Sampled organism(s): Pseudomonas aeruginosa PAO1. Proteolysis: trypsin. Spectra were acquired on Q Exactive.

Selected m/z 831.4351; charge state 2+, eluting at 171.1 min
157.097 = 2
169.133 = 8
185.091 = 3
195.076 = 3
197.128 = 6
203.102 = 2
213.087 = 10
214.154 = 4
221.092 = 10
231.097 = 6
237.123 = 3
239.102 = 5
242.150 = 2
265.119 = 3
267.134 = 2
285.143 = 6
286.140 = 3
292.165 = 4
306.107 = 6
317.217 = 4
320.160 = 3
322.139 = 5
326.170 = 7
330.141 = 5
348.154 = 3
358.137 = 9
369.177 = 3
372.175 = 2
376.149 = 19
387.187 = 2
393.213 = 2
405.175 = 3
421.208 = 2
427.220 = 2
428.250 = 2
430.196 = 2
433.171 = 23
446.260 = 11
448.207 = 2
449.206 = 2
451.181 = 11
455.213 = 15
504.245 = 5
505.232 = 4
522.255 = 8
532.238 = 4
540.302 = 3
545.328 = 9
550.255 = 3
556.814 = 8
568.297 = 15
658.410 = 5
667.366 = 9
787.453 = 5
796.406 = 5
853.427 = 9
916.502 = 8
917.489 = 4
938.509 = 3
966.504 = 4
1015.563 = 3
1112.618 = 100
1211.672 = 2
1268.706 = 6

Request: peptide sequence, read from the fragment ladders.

Precursor at m/z 831.4351 and 2+, hence neutral mass 1660.856 Da.

y ladder, starting at 19.018 for water plus a proton, read from the C-terminus:
y ion 317.217: +298.199 = a stretch that the mass alone does not identify
y ion 446.260: +129.043 = E
y ion 545.328: +99.068 = V
y ion 658.410: +113.082 = L/I
y ion 787.453: +129.043 = E
y ion 916.502: +129.049 = E
y ion 1015.563: +99.061 = V
y ion 1112.618: +97.055 = P
y ion 1268.706: +156.088 = maybe R, or G + V; order not shown
Last y ion to MH+: 393.16 = a stretch that the mass alone does not identify

Reading the b ions from the N-terminus, with a proton (1.007) as the start:
b2 231.097: +230.090 = maybe E + T, or M + V; order not shown
b4 451.181: +220.084 = maybe G + Y; order not shown
b5 550.255: +99.074 = V

The complement of y 1268.706 lies 163.07 from b 231.097: Y
The complement of y 1268.706 lies 57.02 from b 451.181: G

Together the steps give (230.090 Da)YGVPVEELVE(298.199 Da), with each open stretch written as its mass. L is written for L/I.

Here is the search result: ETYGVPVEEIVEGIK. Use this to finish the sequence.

ET accounts for the 230.090 gap (calc. 230.090).
GIK accounts for the 298.199 gap (calc. 298.200).
Whole peptide: calculated 1660.856 Da, measured 1660.856.

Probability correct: 99%
Ion assignments: {"y10": 1112.618, "b4-H2O": 433.171, "b3-H2O": 376.149, "internal PVEE": 455.213, "internal PVEEI": 568.297, "y4": 446.260, "b4": 451.181, "internal YG": 221.092, "b2-H2O": 213.087, "y5": 545.328, "internal PVEEIV": 667.366, "internal VP-CO": 169.133, "y10 2+": 556.814, "a5": 522.255, "y8": 916.502, "internal PVE": 326.170, "y12": 1268.706, "internal VP": 197.128, "b2": 231.097, "y6": 658.410, "internal TYG": 322.139, "y7": 787.453, "y3": 317.217, "b5-H2O": 532.238, "internal TY-CO": 237.123, "internal TY": 265.119, "y9": 1015.563, "b5": 550.255, "internal YGV": 320.160, "internal VEG": 286.140, "a2": 203.102, "internal GV": 157.097, "y4-H2O": 428.250, "internal TYGV": 421.208, "internal EEI": 372.175}